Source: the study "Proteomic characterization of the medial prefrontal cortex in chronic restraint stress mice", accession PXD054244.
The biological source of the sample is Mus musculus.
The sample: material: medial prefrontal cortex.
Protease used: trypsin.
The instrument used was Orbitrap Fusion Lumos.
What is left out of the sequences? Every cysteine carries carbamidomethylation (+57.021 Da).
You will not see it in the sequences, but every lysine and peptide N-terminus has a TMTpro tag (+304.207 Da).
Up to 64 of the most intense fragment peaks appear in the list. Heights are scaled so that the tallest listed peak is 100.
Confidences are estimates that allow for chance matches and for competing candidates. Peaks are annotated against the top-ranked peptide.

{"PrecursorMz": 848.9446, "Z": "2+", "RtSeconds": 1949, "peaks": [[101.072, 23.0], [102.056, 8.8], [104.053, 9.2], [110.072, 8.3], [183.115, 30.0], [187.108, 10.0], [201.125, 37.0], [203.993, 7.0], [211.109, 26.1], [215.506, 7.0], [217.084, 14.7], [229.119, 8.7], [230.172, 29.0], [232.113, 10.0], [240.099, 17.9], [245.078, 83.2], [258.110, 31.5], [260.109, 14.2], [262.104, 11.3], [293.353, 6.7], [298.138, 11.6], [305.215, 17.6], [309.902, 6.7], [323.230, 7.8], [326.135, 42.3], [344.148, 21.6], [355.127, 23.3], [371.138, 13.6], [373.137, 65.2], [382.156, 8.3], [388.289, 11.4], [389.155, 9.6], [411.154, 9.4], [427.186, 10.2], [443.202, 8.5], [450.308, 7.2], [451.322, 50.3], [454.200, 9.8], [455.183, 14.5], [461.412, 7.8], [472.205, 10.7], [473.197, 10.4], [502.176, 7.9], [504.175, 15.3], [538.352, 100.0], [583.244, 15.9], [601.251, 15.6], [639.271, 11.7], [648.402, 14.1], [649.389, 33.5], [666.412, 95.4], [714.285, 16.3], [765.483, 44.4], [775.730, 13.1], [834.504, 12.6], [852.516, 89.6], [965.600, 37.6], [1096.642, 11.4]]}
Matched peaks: 451.322 (y1 +K); 538.352 (y2 +S); 765.483 (y4 +LN); 852.516 (y5 +S); 834.504 (y5-H2O); 104.053 (immonium M); 305.215 (cleaved tag)
Rank 1: M[Oxidation]MMMSLNSK [about even]; alternatively MM[Oxidation]MMSLNSK [less likely]; alternatively MMM[Oxidation]MSLNSK [less likely]; alternatively MMMM[Oxidation]SLNSK [less likely]
The doubt is over which residue is modified.
Protein match: POU domain, class 4, transcription factor 2 (Pou4f2, Q63934)
Protein positions: 1-9
Protein's organism: Mus musculus
Observed mass: 1695.875 Da